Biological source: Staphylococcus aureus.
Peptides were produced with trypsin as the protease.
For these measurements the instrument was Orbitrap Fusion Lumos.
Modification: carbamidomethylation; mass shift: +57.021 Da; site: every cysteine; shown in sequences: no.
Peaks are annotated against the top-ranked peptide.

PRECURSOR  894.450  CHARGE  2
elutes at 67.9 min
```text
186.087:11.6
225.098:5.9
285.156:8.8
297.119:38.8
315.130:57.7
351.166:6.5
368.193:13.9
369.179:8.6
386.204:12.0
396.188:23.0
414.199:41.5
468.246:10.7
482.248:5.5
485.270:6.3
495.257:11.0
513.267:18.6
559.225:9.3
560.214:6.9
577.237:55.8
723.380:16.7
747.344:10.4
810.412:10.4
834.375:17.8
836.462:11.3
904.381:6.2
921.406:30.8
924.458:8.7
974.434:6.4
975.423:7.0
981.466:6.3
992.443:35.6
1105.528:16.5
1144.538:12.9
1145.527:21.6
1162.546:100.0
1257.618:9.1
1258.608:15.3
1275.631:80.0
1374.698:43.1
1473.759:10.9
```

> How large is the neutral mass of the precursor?
1786.885 Da, from (m/z − 1.00728) × 2.

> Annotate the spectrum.
y5+	577.237
y7+ +GI	747.344
y8+ +S	834.375
y9+ +S	921.406
y10+ +A	992.443
y11+ +L	1105.528
y12+ +G	1162.546
y13+ +I	1275.631
y14+ +V	1374.698
y15+ +V	1473.759
b3+ +EGQ	315.130
b4+ +V	414.199
b5+ +V	513.267
y5-H2O+	559.225
y5-NH3+	560.214
y9-NH3+	904.381
y10-H2O+	974.434
y10-NH3+	975.423
y12-H2O+	1144.538
y12-NH3+	1145.527
y13-H2O+	1257.618
y13-NH3+	1258.608
b3-H2O+	297.119
b4-H2O+	396.188
b5-H2O+	495.257
a4+	386.204
a5+	485.270
int GQ	186.087
int HS	225.098
int GQV	285.156

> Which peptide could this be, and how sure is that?
#1 EGQVVIGLASSGIHSNGY (0.99)

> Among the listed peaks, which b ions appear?
b3, b4 and b5.